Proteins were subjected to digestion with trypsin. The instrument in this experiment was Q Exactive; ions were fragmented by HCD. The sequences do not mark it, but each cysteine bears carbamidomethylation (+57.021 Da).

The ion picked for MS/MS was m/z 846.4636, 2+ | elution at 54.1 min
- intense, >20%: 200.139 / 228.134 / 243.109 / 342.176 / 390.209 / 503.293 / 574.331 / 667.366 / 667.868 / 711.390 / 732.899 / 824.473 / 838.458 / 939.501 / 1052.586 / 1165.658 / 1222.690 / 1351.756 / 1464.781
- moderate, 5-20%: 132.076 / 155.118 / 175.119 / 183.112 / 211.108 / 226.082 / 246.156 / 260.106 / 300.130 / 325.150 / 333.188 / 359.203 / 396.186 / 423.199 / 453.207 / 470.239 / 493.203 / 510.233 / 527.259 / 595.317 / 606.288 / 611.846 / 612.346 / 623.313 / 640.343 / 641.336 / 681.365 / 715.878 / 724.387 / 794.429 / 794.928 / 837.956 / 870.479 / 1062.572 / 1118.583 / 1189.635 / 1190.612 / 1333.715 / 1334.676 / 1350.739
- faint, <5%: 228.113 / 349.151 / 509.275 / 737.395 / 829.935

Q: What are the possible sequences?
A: NLNQGLLDLHALGSAR (0.99)

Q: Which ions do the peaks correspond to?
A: 175.119 is y1, 200.139 is a2, 211.108 is b2-NH3, 228.134 is b2, 243.109 is int(NQ), 246.156 is y2, 300.130 is int(NQG), 325.150 is b3-NH3, 333.188 is y3, 342.176 is b3, 390.209 is y4, 453.207 is b4-NH3, 470.239 is b4, 503.293 is y5, 510.233 is b5-NH3, 527.259 is b5, 574.331 is y6, 595.317 is b11++, 611.846 is y12++, 612.346 is a6, 623.313 is b6-NH3, 640.343 is b6, 667.366 is y13-NH3++, 667.868 is y13-NH3++ M+1, 711.390 is y7, 724.387 is y14-NH3++, 732.899 is y14++, 824.473 is y8, 837.956 is parent-NH3++, 838.458 is parent-NH3++ M+1, 939.501 is y9, 1052.586 is y10, 1118.583 is b10, 1165.658 is y11, 1189.635 is b11, 1222.690 is y12, 1333.715 is y13-NH3, 1350.739 is y13, 1464.781 is y14

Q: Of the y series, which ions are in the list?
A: y1, y2, y3, y4, y5, y6, y7, y8, y9, y10, y11, y12, y13 and y14.

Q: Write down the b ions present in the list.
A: b2, b3, b4, b5, b6, b10 and b11.